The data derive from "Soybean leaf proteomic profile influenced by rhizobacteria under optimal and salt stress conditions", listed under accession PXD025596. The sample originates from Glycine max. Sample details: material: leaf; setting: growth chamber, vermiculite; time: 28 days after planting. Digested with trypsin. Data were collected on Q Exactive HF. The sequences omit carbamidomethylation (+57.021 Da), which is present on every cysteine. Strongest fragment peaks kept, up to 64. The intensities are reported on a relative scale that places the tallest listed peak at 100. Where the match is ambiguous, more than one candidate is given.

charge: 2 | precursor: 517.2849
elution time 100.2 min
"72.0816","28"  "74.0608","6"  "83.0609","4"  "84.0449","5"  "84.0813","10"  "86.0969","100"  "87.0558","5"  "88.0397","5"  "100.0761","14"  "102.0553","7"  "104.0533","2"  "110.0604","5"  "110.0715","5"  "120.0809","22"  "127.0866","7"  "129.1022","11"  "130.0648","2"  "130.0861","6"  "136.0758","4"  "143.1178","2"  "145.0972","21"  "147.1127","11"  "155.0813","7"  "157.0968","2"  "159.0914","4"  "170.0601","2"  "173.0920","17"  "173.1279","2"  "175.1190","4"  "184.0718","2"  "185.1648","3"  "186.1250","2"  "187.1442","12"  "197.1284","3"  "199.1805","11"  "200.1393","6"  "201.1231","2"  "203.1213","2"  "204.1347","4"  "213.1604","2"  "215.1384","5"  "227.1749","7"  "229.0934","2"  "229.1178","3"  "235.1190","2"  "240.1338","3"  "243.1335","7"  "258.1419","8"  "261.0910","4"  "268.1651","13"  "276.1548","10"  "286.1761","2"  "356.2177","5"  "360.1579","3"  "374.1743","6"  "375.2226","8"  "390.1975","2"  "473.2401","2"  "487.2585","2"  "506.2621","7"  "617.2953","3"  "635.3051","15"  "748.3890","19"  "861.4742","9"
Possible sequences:
1. ATLLEMVEK: 99%
Elemental formula: C45H80N10O15S; Calculated monoisotopic mass: 1032.5525 Da; Matched intensity: 77%; Bond coverage: 7 of 8; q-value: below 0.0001; Neutral mass: 1032.555 Da
Fragment assignments: 147.1127 y1, 276.1548 y2, 375.2226 y3, 506.2621 y4, 635.3051 y5, 748.3890 y6, 861.4742 y7, 173.0920 b2, 286.1761 b3, 129.1022 y1-H2O, 130.0861 y1-NH3, 258.1419 y2-H2O, 617.2953 y5-H2O, 155.0813 b2-H2O, 268.1651 b3-H2O, 145.0972 a2, 187.1442 internal-TL-CO, 197.1284 internal-TL-H2O, 199.1805 internal-LL-CO, 201.1231 internal-VE-CO, 215.1384 internal-TL, 227.1749 internal-LL, 229.1178 internal-VE, 243.1335 internal-LE, 261.0910 internal-EM, 356.2177 internal-LLE, 360.1579 internal-EMV, 374.1743 internal-LEM, 473.2401 internal-LEMV, 487.2585 internal-LLEM, 72.0816 imm. V, 74.0608 imm. T, 84.0449 imm. E-H2O, 84.0813 imm. K-NH3, 86.0969 imm. L/I, 102.0553 imm. E, 104.0533 imm. M